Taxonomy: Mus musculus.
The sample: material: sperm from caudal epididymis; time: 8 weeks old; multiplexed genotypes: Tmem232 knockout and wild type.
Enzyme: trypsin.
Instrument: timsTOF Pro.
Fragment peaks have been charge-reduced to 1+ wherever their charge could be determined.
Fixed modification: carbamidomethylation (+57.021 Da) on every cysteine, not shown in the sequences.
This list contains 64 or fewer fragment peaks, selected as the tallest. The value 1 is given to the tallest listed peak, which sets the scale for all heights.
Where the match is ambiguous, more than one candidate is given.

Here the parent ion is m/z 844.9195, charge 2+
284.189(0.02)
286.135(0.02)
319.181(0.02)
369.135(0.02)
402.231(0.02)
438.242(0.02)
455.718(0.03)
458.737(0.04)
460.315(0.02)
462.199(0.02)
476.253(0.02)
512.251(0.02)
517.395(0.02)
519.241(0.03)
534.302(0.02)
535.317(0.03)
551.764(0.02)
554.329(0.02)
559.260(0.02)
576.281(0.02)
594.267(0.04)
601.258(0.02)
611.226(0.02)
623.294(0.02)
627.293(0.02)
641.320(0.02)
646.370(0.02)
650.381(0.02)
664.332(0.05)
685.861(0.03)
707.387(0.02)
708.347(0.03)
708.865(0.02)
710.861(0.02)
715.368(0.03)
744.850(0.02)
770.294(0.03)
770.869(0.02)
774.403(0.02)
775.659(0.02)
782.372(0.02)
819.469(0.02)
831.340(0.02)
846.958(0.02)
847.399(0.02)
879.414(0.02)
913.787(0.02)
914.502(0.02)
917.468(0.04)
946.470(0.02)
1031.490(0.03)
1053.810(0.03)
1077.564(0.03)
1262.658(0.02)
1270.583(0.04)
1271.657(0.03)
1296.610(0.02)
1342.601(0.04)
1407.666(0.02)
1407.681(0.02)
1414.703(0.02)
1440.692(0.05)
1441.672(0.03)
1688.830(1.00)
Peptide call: unidentified
Neutral mass: 1687.824 Da